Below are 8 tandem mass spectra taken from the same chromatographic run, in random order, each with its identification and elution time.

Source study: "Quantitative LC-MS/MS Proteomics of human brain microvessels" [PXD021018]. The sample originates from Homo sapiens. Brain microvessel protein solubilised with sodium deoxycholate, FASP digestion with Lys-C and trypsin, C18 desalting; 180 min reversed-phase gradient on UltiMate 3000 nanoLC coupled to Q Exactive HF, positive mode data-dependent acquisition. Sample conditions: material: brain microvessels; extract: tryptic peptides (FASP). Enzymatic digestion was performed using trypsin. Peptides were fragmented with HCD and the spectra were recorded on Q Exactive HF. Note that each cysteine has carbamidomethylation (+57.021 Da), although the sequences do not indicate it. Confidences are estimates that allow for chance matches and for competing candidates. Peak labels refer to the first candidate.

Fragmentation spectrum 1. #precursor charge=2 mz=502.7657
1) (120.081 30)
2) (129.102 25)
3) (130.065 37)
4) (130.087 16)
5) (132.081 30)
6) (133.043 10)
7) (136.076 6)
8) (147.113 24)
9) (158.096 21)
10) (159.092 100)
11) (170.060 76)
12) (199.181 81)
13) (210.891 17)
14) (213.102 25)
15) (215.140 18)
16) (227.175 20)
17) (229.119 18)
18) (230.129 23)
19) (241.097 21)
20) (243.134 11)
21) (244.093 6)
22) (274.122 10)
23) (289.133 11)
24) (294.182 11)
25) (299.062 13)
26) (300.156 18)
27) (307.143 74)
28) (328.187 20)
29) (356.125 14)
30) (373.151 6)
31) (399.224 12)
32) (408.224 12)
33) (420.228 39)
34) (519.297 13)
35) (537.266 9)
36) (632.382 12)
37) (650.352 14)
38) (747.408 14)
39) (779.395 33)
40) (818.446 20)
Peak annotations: 159.092 imm. W, 307.143 y2, 420.228 y3, 129.102 y1-H2O, 147.113 y1, 230.129 a2, 818.446 y7, 328.187 internal DLV, 300.156 internal ADL, 130.087 y1-NH3, 747.408 y6, 519.297 y4, 399.224 internal ADLV, 632.382 y5, 289.133 y2-H2O, 133.043 imm. C(cam), 373.151 b3
Proposed peptides:
1) WADLVICK (99%)
RT: 75.7 min

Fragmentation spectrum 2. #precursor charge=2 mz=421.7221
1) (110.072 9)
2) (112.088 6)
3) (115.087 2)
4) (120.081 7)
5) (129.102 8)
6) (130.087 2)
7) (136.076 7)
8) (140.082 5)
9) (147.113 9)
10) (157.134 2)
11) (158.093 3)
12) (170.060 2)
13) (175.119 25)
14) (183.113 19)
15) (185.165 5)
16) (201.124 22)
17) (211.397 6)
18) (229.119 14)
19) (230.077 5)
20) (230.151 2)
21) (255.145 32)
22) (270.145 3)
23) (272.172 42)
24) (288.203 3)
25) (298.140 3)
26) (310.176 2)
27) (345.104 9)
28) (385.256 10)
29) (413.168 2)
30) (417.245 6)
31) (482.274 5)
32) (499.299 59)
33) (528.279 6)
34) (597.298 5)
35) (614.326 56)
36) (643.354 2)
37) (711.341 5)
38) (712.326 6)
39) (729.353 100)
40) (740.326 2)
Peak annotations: 729.353 y6, 499.299 y4, 614.326 y5, 272.172 y2, 255.145 y2-NH3, 175.119 y1, 201.124 a2, 229.119 b2, 385.256 y3, 345.104 internal DDN, 712.326 y6-NH3, 112.088 imm. R-NH3, 711.341 y6-H2O, 230.077 internal DN, 597.298 y5-NH3, 482.274 y4-NH3, 158.093 y1-NH3
Proposed peptides:
1) IDDNIPR (99%)
RT: 20.6 min

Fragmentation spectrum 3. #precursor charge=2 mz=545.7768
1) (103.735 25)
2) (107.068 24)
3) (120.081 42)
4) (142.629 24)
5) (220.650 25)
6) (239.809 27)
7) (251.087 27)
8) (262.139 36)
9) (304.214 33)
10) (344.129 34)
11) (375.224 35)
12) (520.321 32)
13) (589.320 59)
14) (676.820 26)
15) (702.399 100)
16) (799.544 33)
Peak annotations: 702.399 y6, 589.320 y5, 262.139 y2, 375.224 y3
Proposed peptides:
1) CDILDVLDK (98%)
RT: 167.3 min

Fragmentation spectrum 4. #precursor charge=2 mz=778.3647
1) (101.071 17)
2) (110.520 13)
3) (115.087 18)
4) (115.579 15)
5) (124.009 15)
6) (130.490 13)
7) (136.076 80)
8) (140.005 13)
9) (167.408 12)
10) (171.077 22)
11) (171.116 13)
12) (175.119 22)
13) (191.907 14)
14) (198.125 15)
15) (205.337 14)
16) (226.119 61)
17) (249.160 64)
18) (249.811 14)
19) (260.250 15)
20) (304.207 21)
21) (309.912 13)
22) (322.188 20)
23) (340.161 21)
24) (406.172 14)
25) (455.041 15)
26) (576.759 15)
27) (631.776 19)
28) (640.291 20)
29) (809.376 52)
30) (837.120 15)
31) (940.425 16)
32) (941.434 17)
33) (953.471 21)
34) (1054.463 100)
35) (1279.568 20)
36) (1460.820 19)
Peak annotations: 1054.463 y8, 136.076 imm. Y, 249.160 a2, 226.119 internal PQ, 809.376 y6, 175.119 y1, 340.161 internal PQN, 1279.568 y10, 640.291 y10^2+, 322.188 y2, 631.776 y10-NH3^2+, 941.434 y7 13C, 101.071 imm. Q, 940.425 y7, 198.125 internal PQ-CO
Proposed peptides:
1) YLPQNMTQEEFR (99%)
RT: 71.2 min

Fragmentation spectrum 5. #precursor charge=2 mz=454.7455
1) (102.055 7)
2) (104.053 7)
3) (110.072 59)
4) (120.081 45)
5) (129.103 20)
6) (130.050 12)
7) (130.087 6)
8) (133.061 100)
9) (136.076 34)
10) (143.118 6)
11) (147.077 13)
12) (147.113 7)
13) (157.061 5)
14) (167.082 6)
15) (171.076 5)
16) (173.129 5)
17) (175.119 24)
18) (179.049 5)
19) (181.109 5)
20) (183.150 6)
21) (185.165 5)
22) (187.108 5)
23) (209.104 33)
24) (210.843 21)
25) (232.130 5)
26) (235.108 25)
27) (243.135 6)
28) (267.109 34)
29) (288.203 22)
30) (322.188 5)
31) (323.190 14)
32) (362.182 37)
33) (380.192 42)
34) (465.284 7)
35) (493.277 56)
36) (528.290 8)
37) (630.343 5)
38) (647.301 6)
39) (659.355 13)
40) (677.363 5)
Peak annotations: 133.061 y1, 110.072 imm. H, 493.277 b4, 380.192 b3, 362.182 b3-H2O, 267.109 b2, 659.355 b6-H2O, 102.055 imm. E, 465.284 a4, 243.135 internal EL, 232.130 y2, 677.363 b6, 187.108 internal SV
Proposed peptides:
1) HELLPSVN (98%)
RT: 39.8 min

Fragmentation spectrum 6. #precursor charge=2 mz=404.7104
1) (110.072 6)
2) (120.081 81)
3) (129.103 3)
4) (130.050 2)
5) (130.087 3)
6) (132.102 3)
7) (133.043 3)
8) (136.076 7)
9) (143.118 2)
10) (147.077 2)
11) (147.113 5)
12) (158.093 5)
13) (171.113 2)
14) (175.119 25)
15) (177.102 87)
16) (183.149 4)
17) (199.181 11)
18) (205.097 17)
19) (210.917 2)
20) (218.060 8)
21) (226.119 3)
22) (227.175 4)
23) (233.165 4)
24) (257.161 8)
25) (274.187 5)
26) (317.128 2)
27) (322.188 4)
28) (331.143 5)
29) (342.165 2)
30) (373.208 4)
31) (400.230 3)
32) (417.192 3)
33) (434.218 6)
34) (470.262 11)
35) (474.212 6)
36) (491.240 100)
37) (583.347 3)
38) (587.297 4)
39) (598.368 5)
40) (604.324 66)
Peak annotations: 491.240 y4, 177.102 a2, 120.081 imm. F, 604.324 y5, 175.119 y1, 205.097 b2, 218.060 internal GC, 257.161 y2-NH3, 434.218 y3, 474.212 y4-NH3, 274.187 y2, 158.093 y1-NH3, 331.143 internal IGC, 587.297 y5-NH3, 133.043 imm. C(cam), 417.192 y3-NH3, 143.118 internal IG-CO, 171.113 internal IG, 317.128 internal GCV
Proposed peptides:
1) GFIGCVR (99%)
RT: 28.3 min

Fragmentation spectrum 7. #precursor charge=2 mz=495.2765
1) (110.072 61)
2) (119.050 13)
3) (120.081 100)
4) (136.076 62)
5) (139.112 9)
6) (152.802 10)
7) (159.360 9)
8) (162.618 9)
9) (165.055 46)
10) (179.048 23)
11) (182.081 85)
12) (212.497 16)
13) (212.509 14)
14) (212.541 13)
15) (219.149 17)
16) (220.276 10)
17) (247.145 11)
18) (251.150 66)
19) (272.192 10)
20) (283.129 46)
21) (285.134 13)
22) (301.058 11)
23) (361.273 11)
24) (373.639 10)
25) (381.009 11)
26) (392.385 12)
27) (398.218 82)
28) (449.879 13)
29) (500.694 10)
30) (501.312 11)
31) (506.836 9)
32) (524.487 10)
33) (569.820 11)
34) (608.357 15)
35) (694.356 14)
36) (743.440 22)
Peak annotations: 120.081 imm. F, 182.081 y1, 398.218 b3, 251.150 b2, 136.076 imm. Y, 110.072 imm. H, 283.129 y2, 608.357 b5, 285.134 internal HF
Proposed peptides:
1) IHFPLVTY (98%)
RT: 122.7 min

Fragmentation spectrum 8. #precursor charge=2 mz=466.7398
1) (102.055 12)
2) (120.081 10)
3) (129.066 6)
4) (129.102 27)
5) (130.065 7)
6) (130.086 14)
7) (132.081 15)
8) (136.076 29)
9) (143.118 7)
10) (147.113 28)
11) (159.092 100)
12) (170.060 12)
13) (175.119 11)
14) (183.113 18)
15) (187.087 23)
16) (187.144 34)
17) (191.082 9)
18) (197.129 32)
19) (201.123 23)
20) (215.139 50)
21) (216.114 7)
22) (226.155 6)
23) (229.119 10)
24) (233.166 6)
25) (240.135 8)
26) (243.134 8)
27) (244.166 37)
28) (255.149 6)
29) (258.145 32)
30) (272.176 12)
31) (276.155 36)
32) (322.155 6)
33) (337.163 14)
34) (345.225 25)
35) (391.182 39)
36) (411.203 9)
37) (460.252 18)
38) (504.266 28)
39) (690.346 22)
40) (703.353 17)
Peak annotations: 159.092 imm. W, 215.139 a2, 391.182 y3, 276.155 y2, 258.145 y2-H2O, 147.113 y1, 504.266 y4, 129.102 y1-H2O, 201.123 internal ID-CO, 690.346 y5, 337.163 y5-NH3^2+, 130.086 y1-NH3, 102.055 a1, 229.119 internal ID, 411.203 b3-H2O, 243.134 b2
Proposed peptides:
1) ELWIDEK (99%)
RT: 55.5 min